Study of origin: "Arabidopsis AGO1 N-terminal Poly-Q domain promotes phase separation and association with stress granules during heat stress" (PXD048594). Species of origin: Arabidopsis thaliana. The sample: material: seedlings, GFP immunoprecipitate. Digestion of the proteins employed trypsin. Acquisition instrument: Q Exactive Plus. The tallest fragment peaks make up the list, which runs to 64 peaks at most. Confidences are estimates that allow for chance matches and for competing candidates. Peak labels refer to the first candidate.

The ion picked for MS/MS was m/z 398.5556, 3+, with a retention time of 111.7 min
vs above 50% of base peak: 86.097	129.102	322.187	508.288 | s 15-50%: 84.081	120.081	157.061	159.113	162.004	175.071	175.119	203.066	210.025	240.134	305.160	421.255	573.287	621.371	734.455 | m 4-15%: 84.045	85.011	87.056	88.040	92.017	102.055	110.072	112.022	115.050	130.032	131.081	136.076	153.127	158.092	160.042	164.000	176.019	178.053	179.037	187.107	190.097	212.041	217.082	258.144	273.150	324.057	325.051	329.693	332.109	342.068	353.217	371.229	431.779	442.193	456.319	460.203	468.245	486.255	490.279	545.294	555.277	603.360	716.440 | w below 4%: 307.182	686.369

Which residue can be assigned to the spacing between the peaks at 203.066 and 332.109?
The observed gap, 129.043, agrees with the residue mass of glutamate (E), 129.043.

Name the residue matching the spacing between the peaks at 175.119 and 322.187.
The gap is 147.068, which matches phenylalanine (F), residue mass 147.068.

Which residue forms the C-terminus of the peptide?
R = arginine.

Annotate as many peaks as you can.
y1 +R	175.12
y2 +F	322.19
y3 +V	421.26
y4 +S	508.29
y5 +L	621.37
y6 +L	734.46
y7++ +K	431.78
b2 +SD	203.07
b3 +E	332.11
b4 +K	460.20
b5 +L	573.29
b6 +L	686.37
y1-NH3	158.09
y2-NH3	305.16
y4-H2O	490.28
y5-H2O	603.36
y6-H2O	716.44
b4-H2O	442.19
b5-H2O	555.28
a2	175.07
a5	545.29
internal SV-CO	159.11
internal SV	187.11
internal EK-H2O	240.13
internal EK	258.14
internal EKL-H2O	353.22
internal EKL	371.23
internal DEKL	486.26
E-H2O immonium	84.05
K-NH3 immonium	84.08
L/I immonium	86.10
D immonium	88.04
E immonium	102.06
F immonium	120.08

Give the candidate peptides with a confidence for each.
SDEKLLSVFR [high, 99%]

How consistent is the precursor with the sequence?
Calculation gives m/z 398.5557, hence an error of -0.2 ppm.

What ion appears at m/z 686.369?
That peak, m/z 686.369, is b6: the first 6 residues (SDEKLL), charge 1+.